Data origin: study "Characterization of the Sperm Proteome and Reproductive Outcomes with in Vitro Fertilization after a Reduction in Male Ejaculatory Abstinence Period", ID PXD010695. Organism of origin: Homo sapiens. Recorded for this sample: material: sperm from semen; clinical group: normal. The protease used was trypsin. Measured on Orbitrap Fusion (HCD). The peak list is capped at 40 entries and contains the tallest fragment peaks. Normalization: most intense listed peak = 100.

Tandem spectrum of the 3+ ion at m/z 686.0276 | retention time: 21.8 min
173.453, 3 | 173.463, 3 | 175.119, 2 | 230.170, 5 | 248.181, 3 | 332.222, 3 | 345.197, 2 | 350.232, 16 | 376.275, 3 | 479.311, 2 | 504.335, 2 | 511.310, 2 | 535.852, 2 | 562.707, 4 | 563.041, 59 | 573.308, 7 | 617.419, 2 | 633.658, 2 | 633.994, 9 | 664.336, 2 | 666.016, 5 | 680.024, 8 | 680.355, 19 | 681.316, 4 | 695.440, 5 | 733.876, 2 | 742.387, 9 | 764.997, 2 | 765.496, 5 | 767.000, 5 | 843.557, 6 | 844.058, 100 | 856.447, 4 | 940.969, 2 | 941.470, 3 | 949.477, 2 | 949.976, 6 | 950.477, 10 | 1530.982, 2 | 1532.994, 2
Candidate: [TMT6plex]-DIDGHMVNLDK[TMT6plex]YR + a sodium ion in place of a proton (+21.982 Da) (site open) (confidence 30%); another sequence or form (confidence 70%)
Observed mass: 2055.061 Da
What each peak is: 680.355 (precursor-NH3+++) | 742.387 (y(10)++) | 680.024 (precursor-H2O+++) | 573.308 (b(3)+) | 230.170 (tag ion) | 695.440 (y(3)+) | 681.316 (b(10)++) | 856.447 (y(12)++) | 175.119 (y(1)+) | 345.197 (b(1)+) | 733.876 (y(10)-NH3++)